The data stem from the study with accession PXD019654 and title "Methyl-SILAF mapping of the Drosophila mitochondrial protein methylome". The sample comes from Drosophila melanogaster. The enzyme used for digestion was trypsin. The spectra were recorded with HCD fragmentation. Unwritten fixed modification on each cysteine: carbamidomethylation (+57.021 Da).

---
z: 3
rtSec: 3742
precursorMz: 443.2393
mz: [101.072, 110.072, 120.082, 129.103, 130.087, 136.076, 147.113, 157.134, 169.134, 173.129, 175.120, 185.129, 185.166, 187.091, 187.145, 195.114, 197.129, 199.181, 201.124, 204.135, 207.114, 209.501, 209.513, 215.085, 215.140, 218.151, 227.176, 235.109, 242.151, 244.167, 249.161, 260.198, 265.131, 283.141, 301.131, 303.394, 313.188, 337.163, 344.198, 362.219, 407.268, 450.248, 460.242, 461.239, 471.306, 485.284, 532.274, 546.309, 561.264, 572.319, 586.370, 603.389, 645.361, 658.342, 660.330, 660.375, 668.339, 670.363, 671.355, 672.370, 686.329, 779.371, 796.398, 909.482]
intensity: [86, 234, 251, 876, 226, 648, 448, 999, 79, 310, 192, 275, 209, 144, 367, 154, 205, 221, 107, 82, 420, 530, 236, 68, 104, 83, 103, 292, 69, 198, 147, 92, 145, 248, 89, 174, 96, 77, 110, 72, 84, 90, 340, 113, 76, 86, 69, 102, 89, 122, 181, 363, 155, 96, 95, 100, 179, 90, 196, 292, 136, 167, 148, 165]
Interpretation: AIAYIQAHPSKE
P(correct): 90%
Other contenders: n/a
Chemical formula: C60H94N16O18
Monoisotopic mass: 1326.6932 Da
Error: +2.2 ppm
Backbone bonds with an ion: 5 of 11
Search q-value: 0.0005
Taxon: Drosophila melanogaster
What each peak is: {"101.072": "Q immonium", "110.072": "H immonium", "136.076": "Y immonium", "157.134": "a2", "185.129": "b2", "313.188": "IQA internal", "337.163": "QAH internal", "450.248": "IQAH internal", "460.242": "y4", "660.375": "b6", "668.339": "y6", "779.371": "y7-NH3", "796.398": "y7", "909.482": "y8"}